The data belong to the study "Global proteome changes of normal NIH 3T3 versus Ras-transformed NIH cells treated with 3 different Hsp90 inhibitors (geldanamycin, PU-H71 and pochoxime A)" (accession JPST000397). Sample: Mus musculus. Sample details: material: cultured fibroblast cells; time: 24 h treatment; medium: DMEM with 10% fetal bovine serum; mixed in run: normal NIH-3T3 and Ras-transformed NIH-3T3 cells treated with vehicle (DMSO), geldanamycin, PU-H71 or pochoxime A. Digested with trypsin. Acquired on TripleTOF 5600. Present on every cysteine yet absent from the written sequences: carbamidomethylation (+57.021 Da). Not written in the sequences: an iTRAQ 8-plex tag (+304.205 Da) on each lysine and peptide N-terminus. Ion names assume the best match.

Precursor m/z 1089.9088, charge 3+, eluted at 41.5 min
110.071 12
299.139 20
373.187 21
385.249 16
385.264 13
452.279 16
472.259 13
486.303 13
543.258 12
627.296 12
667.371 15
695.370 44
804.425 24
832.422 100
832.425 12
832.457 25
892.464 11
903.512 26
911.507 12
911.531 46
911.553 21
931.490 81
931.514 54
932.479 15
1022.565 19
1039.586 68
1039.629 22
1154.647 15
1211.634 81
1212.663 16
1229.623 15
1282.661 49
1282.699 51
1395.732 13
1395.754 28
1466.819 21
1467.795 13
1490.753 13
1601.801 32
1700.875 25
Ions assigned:
385.249,y3
486.303,y4
911.531,y8
1039.586,y9
1211.634,y11
1282.661,y12
1395.754,y13
452.279,b1
695.370,b4
832.425,b5
931.490,b6
1229.623,b9
1601.801,b12
1700.875,b13
1490.753,b26++
1022.565,y9-NH3
892.464,b14-H2O++
667.371,a4
804.425,a5
373.187,int PFQ
543.258,int PNSPF
110.071,immonium H
Peptide call: FGGEHVPNSPFQVTALAGDQPTVQTPLR
Assignment confidence: firm, 99%
Alternatives: none in contention
Theoretical neutral mass: 3266.6991 Da
Error: +1.7 ppm
Backbone bonds with an ion: 15 of 27
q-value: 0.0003
Protein match: Filamin-A (Flna, Q8BTM8)
Protein positions: 1726-1753
Measured neutral mass: 3266.705 Da
Order not shown by the fragments: G2-E4, P7-S9, P10-Q12, T14-A15, G18-D19, P21-Q24, L27-R28